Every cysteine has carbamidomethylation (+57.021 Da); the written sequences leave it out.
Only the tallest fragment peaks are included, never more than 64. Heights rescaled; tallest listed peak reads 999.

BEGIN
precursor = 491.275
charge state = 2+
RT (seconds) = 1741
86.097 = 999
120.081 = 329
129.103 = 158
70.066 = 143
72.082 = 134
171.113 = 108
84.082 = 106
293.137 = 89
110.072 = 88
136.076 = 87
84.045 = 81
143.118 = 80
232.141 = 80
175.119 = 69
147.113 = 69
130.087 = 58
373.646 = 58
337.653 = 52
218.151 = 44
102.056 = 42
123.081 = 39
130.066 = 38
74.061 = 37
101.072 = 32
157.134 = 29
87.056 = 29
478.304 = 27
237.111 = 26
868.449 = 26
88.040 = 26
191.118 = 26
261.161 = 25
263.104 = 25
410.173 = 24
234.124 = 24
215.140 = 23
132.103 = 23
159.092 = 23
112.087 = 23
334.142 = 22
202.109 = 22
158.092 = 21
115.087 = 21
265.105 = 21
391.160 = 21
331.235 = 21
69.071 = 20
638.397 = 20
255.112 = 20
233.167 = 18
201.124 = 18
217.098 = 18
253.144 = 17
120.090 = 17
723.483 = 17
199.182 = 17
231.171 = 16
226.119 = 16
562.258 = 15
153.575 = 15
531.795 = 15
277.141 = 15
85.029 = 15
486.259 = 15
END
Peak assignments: [(84.08, "K-NH3 immonium"), (86.10, "L/I immonium"), (88.04, "D immonium"), (120.08, "F immonium"), (129.10, "y(1)-H2O"), (130.09, "y(1)-NH3"), (143.12, "a(2)"), (147.11, "y(1)"), (171.11, "b(2)"), (201.12, "y(2)-NH3"), (218.15, "y(2)"), (233.17, "FI-CO internal"), (261.16, "FI internal"), (263.10, "FD internal"), (331.24, "y(3)"), (334.14, "AFD internal"), (391.16, "GAFD internal"), (410.17, "FDF internal"), (478.30, "y(4)")]
Candidates:
  LGAFDFIAK - confident
Elemental formula: C48H72N10O12 | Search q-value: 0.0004 | Protein match: Sigma-54 dependent transcriptional regulator (atoC, A0A0K2GEN3) | Location: 95-103 | Precursor neutral mass: 980.535 Da

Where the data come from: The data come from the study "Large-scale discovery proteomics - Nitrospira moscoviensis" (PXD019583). Sample source (organism): Nitrospira moscoviensis. Sample details: strain: M-1; genome: NZ_CP011801.1; material: cells; medium: NOB mineral salts medium with nitrite; setting: membrane bioreactor, steady state; extract: membrane protein fraction (DDM solubilised). The digestion used trypsin. Spectra were acquired on Q Exactive.